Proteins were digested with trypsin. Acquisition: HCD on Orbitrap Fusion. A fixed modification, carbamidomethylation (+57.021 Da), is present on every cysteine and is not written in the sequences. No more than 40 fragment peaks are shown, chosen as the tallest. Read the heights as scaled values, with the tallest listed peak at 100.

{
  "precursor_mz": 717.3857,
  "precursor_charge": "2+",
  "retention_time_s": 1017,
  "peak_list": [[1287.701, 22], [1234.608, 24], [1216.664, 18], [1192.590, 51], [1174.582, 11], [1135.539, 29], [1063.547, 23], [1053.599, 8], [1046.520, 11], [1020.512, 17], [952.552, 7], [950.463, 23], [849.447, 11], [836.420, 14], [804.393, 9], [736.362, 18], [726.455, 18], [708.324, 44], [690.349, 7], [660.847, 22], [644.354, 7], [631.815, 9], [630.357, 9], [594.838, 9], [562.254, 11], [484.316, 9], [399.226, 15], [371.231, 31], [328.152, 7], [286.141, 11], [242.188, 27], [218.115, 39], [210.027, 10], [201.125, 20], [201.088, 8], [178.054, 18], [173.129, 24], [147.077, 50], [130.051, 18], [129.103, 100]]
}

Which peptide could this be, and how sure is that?
IKEINKPETYAQ
Reliability: 0.99

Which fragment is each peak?
m/z 130.05: y1-NH3
m/z 147.08: y1
m/z 201.09: y2-NH3
m/z 218.12: y2
m/z 242.19: b2
m/z 328.15: internal-PET
m/z 371.23: b3
m/z 484.32: b4
m/z 562.25: internal-PETYA
m/z 644.35: b11^2
m/z 660.85: y11^2
m/z 708.32: y6
m/z 726.46: b6
m/z 836.42: y7
m/z 950.46: y8
m/z 952.55: b8
m/z 1046.52: y9-NH3
m/z 1053.60: b9
m/z 1063.55: y9
m/z 1174.58: y10-H2O
m/z 1192.59: y10
m/z 1216.66: b10
m/z 1287.70: b11

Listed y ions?
y1, y2, y6, y7, y8, y9, y10 and y11.